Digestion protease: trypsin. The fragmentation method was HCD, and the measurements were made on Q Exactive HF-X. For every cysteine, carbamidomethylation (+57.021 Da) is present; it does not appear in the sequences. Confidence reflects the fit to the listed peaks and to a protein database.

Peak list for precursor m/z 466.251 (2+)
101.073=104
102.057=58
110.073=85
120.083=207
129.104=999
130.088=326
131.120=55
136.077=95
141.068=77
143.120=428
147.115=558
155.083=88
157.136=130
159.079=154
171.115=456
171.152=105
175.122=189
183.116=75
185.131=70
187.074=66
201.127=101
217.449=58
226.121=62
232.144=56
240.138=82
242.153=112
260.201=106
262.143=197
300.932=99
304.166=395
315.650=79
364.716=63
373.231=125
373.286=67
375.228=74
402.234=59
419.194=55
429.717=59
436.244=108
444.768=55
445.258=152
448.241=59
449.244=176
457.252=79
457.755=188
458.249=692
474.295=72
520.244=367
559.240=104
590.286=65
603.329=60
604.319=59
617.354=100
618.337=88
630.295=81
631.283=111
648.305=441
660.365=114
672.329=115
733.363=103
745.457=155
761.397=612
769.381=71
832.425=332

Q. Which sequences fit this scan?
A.
#1 VALQTDER | 99%

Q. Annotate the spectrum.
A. 101.073: imm Q | 102.057: imm E | 143.120: a2 | 171.115: b2 | 175.122: y1 | 304.166: y2 | 315.650: y5-H2O^2+ | 419.194: y3 | 457.252: prec-H2O^2+ | 520.244: y4 | 630.295: y5-H2O | 631.283: y5-NH3 | 648.305: y5 | 761.397: y6 | 832.425: y7

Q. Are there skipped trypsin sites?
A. Missed sites: 0.

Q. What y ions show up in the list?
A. y1, y2, y3, y4, y5, y6 and y7.